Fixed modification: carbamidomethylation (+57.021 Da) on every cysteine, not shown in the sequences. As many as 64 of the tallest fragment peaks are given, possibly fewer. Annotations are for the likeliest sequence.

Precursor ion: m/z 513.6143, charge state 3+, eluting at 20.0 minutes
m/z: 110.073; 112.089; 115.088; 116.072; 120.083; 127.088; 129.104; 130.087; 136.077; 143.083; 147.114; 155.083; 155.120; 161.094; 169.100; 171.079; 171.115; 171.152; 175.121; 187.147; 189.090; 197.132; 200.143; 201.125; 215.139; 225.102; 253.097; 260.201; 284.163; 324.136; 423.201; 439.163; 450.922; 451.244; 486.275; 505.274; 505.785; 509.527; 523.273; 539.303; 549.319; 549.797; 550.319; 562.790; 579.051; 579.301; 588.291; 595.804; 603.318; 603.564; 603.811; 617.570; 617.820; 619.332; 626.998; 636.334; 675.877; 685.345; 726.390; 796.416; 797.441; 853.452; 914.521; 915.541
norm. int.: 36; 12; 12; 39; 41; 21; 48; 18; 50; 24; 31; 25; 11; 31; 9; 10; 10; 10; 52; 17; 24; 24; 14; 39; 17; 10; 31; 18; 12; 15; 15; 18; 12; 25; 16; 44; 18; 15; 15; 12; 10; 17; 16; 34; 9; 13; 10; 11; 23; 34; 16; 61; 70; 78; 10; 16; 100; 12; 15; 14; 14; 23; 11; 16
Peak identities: {"Imm-H": 110.073, "Imm-R-17": 112.089, "Imm-F": 120.083, "a2": 161.094, "b2-18": 171.079, "y1": 175.121, "b2": 189.090, "b3-18": 284.163, "y11^3": 450.922, "y8^2": 505.274, "y9^2": 562.790, "y4": 588.291, "y10^2": 619.332, "y11^2": 675.877, "y5": 685.345, "y12^2": 726.390, "y7": 853.452}
First choice: STLIDRPAPHFER (confidence 99%)
Modifications: none
Theoretical neutral mass: 1537.8001 Da
Mass error: +13.6 ppm
Intensity explained: 36%
Backbone bonds with an ion: 9 of 12
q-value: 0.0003
From protein: Band 4.1-like protein 2 (EPB41L2, O43491)
Position in protein: 529-541
Observed mass: 1537.821 Da
Cleavage: one end was not made by the enzyme
Order not shown by the fragments: P7-A8, H10-E12

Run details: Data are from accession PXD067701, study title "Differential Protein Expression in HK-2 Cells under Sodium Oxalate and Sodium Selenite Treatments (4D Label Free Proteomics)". Taxonomy: Homo sapiens. Conditions of this sample: strain: HK-2; material: cells; treatment: sodium oxalate. Proteolytic enzyme: trypsin. Run on Q Exactive, fragmented with HCD.